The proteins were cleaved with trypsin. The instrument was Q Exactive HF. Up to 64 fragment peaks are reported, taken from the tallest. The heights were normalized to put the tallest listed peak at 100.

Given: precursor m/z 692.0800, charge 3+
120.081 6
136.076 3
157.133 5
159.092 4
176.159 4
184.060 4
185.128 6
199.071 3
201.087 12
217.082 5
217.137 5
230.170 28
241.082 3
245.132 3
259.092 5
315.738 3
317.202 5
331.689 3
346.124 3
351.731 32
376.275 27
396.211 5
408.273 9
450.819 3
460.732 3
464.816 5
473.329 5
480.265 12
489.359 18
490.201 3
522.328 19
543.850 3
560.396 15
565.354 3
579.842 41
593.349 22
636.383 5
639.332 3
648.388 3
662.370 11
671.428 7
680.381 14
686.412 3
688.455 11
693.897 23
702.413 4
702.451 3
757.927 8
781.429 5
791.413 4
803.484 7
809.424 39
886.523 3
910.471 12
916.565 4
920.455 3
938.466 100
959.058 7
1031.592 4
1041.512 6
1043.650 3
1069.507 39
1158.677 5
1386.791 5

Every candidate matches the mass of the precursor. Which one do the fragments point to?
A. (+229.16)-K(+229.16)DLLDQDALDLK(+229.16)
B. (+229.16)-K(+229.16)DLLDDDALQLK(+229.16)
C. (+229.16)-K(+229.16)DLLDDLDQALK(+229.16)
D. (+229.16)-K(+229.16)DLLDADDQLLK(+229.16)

C: (+229.16)-K(+229.16)DLLDDLDQALK(+229.16).

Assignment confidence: near certain, 99%
Fragment ions: 376.275 y1 +K(+229.16) | 489.359 y2 +L | 560.396 y3 +A | 688.455 y4 +Q | 803.484 y5 +D | 916.565 y6 +L | 1031.592 y7 +D | 702.451 b2 +(+229.16)-K(+229.16)D | 351.731 b2(2+) | 408.273 b3(2+) +L | 464.816 b4(2+) +L | 1043.650 b5 +D | 522.328 b5(2+) | 1158.677 b6 +D | 579.842 b6(2+) | 636.383 b7(2+) +L | 1386.791 b8 +D | 693.897 b8(2+) | 757.927 b9(2+) +Q | 671.428 y4-17 | 686.412 p-17(3+) | 230.170 whole tag